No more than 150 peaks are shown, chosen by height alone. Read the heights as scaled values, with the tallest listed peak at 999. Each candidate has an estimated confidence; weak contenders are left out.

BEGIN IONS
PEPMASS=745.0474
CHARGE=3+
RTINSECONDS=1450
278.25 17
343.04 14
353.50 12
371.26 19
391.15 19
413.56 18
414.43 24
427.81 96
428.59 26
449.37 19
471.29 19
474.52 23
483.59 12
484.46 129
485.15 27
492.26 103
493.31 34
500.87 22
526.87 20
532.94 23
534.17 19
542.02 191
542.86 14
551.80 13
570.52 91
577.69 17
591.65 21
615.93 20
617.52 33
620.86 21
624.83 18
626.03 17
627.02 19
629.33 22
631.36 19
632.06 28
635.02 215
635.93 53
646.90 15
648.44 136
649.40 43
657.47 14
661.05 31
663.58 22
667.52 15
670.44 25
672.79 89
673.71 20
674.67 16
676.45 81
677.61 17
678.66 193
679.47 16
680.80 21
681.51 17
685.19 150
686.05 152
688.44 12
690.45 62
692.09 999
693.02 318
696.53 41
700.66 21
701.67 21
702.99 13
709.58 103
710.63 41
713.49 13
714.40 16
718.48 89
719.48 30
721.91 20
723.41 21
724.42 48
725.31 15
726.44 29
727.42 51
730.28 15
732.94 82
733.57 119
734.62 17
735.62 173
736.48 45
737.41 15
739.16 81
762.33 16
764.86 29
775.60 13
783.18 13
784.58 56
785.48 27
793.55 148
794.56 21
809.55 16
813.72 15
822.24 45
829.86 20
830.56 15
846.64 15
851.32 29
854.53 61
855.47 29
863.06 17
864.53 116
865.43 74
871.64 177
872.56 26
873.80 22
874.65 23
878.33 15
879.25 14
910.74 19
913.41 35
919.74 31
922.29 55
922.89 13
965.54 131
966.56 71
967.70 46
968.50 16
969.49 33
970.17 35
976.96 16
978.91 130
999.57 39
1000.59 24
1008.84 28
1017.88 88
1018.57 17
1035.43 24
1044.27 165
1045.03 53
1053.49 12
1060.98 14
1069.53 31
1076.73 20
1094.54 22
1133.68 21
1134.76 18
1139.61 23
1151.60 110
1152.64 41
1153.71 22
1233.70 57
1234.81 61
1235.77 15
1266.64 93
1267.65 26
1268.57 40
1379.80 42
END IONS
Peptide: GAAPVHHAIIDGETESGVTIMK (prob. 99%)
Mods: none; Monoisotopic mass: 2232.1209 Da; Error: -0.2 ppm; Cleavages seen: 12 of 21; Organism: Eubacterium limosum; Neutral mass: 2232.120 Da
Interpreted peaks: y4 492.26 | y6 648.44 | y7 735.62 | y8 864.53 | y9 965.54 | y10 1094.54 | y11 1151.60 | y12 1266.64 | y13 1379.80 | y19²⁺ 1017.88 | b7 670.44 | b9 854.53 | b9²⁺ 427.81 | b10²⁺ 484.46 | b11²⁺ 542.02 | b12 1139.61 | b12²⁺ 570.52 | b13²⁺ 635.02 | b16²⁺ 793.55 | b18²⁺ 871.64 | b20²⁺ 978.91 | y7-NH3 718.48 | b8-H2O 723.41 | b14-H2O²⁺ 676.45 | b21²⁺ or y20-H2O²⁺ 1044.27 | p-H2O³⁺ 739.16 | y4 M+1 493.31 | y6 M+1 649.40 | y7-NH3 M+1 719.48 | y7 M+1 736.48 | b9 M+1 855.47 | y8 M+1 865.43 | y9 M+1 966.56 | y11 M+1 1152.64 | y12 M+1 1267.65

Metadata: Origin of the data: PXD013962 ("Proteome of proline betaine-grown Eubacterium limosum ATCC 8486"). Organism: Eubacterium limosum. Experimental condition: strain: ATCC 8486; material: cells; medium: defined medium with 50 mM proline betaine; treatment: growth substrate proline betaine. Peptides were generated by digestion with trypsin. Spectra from Orbitrap Fusion. Fragments were measured at unit resolution, so match them within 0.5 m/z.